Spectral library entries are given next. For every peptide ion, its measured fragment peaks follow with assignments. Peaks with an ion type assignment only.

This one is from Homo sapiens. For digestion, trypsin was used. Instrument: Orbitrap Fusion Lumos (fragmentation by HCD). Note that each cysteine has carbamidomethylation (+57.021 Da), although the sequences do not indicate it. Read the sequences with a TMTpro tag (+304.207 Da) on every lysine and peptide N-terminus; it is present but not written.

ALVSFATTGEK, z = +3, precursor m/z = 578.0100
-----
* peak 120.081 / 0.98 imm(F)
* peak 159.076 / 0.07 int TG
* peak 173.092 / 0.05 int AT
* peak 175.108 / 0.06 int TT-CO
* peak 185.092 / 0.16 int TT-H2O
* peak 203.102 / 0.05 int TT
* peak 207.113 / 0.10 int SF-CO
* peak 235.108 / 0.06 int SF
* peak 281.680 / 0.04 y2-H2O(2+)
* peak 305.214 / 0.08 tag ion
* peak 360.714 / 0.03 y4-H2O(2+)
* peak 376.252 / 0.21 b1
* peak 451.320 / 0.70 y1
* peak 489.336 / 0.49 b2
* peak 562.353 / 0.06 y2-H2O
* peak 580.363 / 0.36 y2
* peak 588.405 / 0.59 b3
* peak 619.373 / 0.06 y3-H2O
* peak 637.384 / 0.94 y3
* peak 657.426 / 0.84 b4-H2O
* peak 669.887 / 0.04 y10-H2O(2+)
* peak 675.436 / 1.00 b4
* peak 720.422 / 0.04 y4-H2O
* peak 738.432 / 0.35 y4
* peak 794.509 / 0.08 a5
* peak 804.494 / 0.19 b5-H2O
* peak 822.505 / 0.34 b5
* peak 839.480 / 0.21 y5
* peak 865.547 / 0.03 a6
* peak 892.508 / 0.05 y6-H2O
* peak 893.541 / 0.26 b6
* peak 910.517 / 0.03 y6
* peak 976.579 / 0.08 b7-H2O
* peak 994.589 / 0.04 b7
-----
ID confidence: confident, 99%

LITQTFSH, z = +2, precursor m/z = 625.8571
-----
* peak 110.072 / 0.32 imm(H)
* peak 120.081 / 0.21 imm(F)
* peak 156.077 / 1.00 y1
* peak 212.103 / 0.05 int TQ-H2O
* peak 225.098 / 0.27 y2-H2O
* peak 230.114 / 0.04 int TQ
* peak 243.109 / 0.58 y2
* peak 305.215 / 0.05 tag ion
* peak 313.151 / 0.05 int TQT-H2O
* peak 331.161 / 0.02 int TQT
* peak 372.167 / 0.03 y3-H2O
* peak 390.178 / 0.11 y3
* peak 390.304 / 0.08 a1
* peak 418.299 / 0.36 b1
* peak 491.225 / 0.08 y4
* peak 503.388 / 0.03 a2
* peak 531.383 / 0.49 b2
* peak 602.258 / 0.02 y5-NH3
* peak 614.420 / 0.09 b3-H2O
* peak 616.852 / 0.08 prec-H2O(2+)
* peak 619.284 / 0.02 y5
* peak 632.431 / 0.27 b3
* peak 720.331 / 0.07 y6
* peak 732.494 / 0.05 a4
* peak 742.479 / 0.07 b4-H2O
* peak 760.489 / 0.32 b4
* peak 833.415 / 0.04 y7
* peak 833.542 / 0.06 a5
* peak 843.526 / 0.23 b5-H2O
* peak 861.537 / 0.41 b5
* peak 980.610 / 0.09 a6
* peak 990.595 / 0.12 b6-H2O
* peak 1008.605 / 0.14 b6
* peak 1067.641 / 0.06 a7
* peak 1077.625 / 0.08 b7-H2O
* peak 1095.635 / 0.15 b7
-----
ID confidence: confident, 99%

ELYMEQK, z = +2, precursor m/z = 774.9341
-----
* peak 305.214 / 0.54 tag ion
* peak 406.263 / 0.19 a1
* peak 434.258 / 1.00 b1
* peak 451.320 / 0.97 y1
* peak 519.347 / 0.15 a2
* peak 547.342 / 0.64 b2
* peak 562.353 / 0.12 y2-NH3
* peak 579.380 / 0.60 y2
* peak 682.411 / 0.15 a3
* peak 690.411 / 0.08 y3-H2O
* peak 708.422 / 0.42 y3
* peak 710.406 / 0.59 b3
* peak 839.461 / 0.35 y4
* peak 841.446 / 0.38 b4
* peak 970.489 / 0.38 b5
* peak 1002.525 / 0.26 y5
* peak 1098.545 / 0.07 b6
* peak 1115.609 / 0.20 y6
-----
ID confidence: confident, 99%